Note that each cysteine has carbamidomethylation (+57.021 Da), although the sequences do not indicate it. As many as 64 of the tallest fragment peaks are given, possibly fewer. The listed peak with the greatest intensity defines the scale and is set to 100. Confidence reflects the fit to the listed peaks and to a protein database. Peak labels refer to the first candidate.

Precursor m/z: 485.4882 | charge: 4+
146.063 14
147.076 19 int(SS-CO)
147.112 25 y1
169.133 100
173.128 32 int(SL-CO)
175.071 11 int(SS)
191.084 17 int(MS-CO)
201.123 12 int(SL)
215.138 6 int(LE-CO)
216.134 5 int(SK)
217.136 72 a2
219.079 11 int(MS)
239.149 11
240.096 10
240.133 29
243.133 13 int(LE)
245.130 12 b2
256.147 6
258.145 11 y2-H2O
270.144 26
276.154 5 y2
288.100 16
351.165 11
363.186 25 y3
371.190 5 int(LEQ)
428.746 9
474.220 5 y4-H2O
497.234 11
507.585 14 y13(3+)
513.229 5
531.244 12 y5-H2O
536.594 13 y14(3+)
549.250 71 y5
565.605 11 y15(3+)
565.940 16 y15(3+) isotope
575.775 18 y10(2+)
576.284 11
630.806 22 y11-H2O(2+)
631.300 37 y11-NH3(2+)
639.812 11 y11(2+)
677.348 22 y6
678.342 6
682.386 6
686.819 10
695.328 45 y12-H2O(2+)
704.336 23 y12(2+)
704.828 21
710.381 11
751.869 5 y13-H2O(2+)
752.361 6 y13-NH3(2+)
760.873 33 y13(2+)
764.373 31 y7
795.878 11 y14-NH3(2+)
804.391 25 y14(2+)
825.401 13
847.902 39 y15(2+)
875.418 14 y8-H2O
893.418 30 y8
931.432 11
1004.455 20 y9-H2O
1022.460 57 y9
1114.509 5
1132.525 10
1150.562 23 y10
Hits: {"IMSSLEQKEESKGESEK": "near certain, 99%"}
PTMs: none | Formula: C79H135N21O33S | Calculated monoisotopic mass: 1937.9252 Da | Error: -0.8 ppm | Explained intensity: 72% | Bond coverage: 14 of 16 | Protein match: 14-3-3 protein epsilon (MEDL_53474, A0A8S3UF93) | Species: Mytilus edulis

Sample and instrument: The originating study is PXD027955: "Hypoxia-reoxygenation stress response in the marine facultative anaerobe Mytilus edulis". The biological material was derived from Mytilus edulis. Sample details: material: digestive gland mitochondria; extract: phosphoprotein enrichment; treatment: normoxic control. Protease: trypsin. The measurements were made on Q Exactive.